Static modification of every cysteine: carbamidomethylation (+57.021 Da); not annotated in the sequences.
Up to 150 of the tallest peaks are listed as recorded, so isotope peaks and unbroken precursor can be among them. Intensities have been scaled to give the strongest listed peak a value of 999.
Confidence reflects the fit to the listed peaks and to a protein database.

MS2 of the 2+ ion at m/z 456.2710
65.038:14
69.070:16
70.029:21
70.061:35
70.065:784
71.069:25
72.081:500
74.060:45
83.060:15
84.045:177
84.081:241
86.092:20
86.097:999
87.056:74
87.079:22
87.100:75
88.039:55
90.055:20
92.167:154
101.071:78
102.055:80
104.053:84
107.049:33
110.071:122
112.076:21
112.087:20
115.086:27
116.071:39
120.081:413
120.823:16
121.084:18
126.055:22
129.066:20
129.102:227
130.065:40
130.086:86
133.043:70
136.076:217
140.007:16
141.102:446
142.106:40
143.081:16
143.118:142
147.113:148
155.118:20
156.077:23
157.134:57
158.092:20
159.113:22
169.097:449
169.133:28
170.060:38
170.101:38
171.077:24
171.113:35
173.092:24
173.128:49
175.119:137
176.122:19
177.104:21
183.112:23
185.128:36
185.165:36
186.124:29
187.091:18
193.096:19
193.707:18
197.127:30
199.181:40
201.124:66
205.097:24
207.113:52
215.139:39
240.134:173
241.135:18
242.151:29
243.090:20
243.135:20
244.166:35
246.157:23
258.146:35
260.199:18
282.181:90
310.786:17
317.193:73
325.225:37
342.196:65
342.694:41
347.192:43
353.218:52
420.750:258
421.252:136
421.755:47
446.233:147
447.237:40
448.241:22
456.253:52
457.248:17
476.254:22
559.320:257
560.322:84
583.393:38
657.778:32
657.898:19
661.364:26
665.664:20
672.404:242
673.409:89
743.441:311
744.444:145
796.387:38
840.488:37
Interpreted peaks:
70.065 → imm. P
71.069 → imm. P M+1
84.045 → imm. E-H2O
86.097 → imm. L/I
87.100 → imm. L/I M+1
102.055 → imm. E
112.087 → imm. R-NH3
115.086 → internal AA-CO
141.102 → a2+
142.106 → a2+ M+1
143.081 → internal AA
157.134 → internal AL-CO
158.092 → y1-NH3+
169.097 → b2+
170.101 → b2+ M+1
175.119 → y1+
176.122 → y1+ M+1
185.128 → internal AL
215.139 → internal LE-CO
240.134 → b3+
241.135 → b3+ M+1
243.135 → internal LE
246.157 → y2+
282.181 → internal PAL
317.193 → y3+
325.225 → a4+
353.218 → b4+
420.750 → y8++
421.252 → y8++ M+1
421.755 → y8++ M+2
446.233 → y4+
447.237 → y4+ M+1
448.241 → y4+ M+2
559.320 → y5+
560.322 → y5+ M+1
672.404 → y6+
673.409 → y6+ M+1
743.441 → y7+
744.444 → y7+ M+1
840.488 → y8+
Candidate sequences:
  APALLEAAR, probability 0.99
Formula: C40H70N12O12
Backbone bonds with an ion: 8 of 8
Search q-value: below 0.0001
Neutral mass: 910.527 Da

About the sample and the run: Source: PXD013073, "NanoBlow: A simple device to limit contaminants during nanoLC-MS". Derived from Mus musculus. The digestion used trypsin. Spectra from Q Exactive, fragmentation method HCD.